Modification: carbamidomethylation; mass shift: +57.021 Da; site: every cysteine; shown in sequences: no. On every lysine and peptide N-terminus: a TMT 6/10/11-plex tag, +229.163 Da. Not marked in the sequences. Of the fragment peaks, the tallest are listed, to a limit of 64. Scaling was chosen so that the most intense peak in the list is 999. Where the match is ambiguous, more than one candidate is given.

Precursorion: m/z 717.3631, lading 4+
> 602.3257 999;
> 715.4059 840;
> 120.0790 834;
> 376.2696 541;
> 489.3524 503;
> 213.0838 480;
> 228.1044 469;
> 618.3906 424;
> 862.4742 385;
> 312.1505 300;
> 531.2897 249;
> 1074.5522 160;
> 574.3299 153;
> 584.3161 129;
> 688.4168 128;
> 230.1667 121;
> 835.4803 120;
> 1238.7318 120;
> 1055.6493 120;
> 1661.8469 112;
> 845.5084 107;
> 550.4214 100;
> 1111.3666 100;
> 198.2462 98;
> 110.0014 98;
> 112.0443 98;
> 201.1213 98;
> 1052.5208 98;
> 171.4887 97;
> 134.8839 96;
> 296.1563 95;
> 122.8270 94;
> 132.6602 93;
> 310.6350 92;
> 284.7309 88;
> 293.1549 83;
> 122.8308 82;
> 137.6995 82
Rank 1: DVSALFPDVVNCMQTDNLELK
Estimated probability: 0.90
Not ruled out: -
Elemental formula: C119[13C]8H206N28[15N]2O40S2
Precursor mass error: -14.8 ppm
Share of listed intensity explained: 70%
Bonds covered: 9 of 20
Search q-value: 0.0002
Source protein: AP-1 complex subunit beta-1 (Ap1b1, O35643)
Protein positions: 46-66
Species: Mus musculus
Observed mass: 2865.423 Da
Order not shown by the fragments: D1-S3, P7-D8, V9-D16, N17-L18
Labelled peaks: imm(F) 120.0790, int. PD 213.0838, whole tag 230.1667, int. PDV 312.1505, y1 376.2696, y2 489.3524, b3 531.2897, a4 574.3299, b4-H2O 584.3161, b4 602.3257, y3 618.3906, b5 715.4059, y5 845.5084, b6 862.4742, b8 1074.5522

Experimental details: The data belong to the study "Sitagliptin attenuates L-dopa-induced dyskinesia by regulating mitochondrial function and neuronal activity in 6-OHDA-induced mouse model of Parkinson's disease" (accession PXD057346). Sample origin: Mus musculus. Sample details: run type: fraction series; material: striatum; mixed conditions: vehicle + L-dopa and sitagliptin + L-dopa; fraction: fraction 07. The digestion used trypsin. Fragmentation: HCD; instrument: Orbitrap Exploris 240.